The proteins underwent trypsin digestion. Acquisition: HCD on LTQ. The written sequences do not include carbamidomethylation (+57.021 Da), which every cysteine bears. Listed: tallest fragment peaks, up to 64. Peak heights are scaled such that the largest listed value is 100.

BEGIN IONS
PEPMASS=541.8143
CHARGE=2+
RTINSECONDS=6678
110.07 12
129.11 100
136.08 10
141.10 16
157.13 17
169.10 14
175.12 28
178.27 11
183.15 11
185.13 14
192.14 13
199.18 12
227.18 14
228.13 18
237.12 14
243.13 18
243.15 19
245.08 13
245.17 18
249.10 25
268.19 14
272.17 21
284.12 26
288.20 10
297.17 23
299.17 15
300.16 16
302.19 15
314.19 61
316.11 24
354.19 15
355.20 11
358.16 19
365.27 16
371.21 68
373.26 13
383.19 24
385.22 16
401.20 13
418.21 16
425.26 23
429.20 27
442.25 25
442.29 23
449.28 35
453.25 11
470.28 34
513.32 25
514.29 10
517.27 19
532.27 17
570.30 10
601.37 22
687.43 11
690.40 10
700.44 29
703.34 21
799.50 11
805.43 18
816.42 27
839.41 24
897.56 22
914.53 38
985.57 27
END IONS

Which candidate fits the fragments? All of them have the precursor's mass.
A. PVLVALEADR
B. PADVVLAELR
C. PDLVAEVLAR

Chosen: B (PADVVLAELR).

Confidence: 99%
Interpreted peaks: 141.10 a2; 169.10 b2; 175.12 y1; 284.12 b3; 288.20 y2; 355.20 a4; 383.19 b4; 601.37 y5; 700.44 y6; 799.50 y7; 914.53 y8; 985.57 y9